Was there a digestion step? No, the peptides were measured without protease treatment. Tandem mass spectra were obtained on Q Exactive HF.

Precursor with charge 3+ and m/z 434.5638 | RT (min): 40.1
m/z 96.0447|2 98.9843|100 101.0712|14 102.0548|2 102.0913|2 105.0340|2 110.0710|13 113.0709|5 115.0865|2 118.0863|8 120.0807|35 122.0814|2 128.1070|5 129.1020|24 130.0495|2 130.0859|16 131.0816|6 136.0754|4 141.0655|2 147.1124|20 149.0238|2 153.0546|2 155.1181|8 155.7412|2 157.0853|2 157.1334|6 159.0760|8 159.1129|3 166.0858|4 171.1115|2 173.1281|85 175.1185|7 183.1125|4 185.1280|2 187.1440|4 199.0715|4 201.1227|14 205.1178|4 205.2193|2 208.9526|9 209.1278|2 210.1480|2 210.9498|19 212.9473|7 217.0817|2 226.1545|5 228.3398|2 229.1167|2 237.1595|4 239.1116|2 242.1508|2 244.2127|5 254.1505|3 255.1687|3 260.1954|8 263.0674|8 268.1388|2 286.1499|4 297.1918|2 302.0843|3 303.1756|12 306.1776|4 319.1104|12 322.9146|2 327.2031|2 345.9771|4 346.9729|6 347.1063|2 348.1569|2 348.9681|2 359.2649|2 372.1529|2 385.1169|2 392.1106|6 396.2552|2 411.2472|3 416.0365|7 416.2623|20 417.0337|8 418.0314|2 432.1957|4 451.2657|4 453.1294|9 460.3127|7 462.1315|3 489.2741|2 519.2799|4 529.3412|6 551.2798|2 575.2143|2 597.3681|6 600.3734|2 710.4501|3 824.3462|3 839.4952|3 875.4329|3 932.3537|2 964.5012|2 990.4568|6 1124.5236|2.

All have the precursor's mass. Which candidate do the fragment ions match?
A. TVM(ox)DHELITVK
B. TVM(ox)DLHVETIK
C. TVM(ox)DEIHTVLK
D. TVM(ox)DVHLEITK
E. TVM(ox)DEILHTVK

C fits best.

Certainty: firm
Peaks accounted for:
147.1124  y1
260.1954  y2
359.2649  y3
460.3127  y4
597.3681  y5
710.4501  y6
839.4952  y7
551.2798  y9++
201.1227  b2
348.1569  b3
129.1020  y1-H2O
130.0859  y1-NH3
411.2472  y7-H2O++
519.2799  y9-CH4SO++
183.1125  b2-H2O
173.1281  a2
392.1106  int M(ox)DE
451.2657  int IHTV
102.0548  imm. E
110.0710  imm. H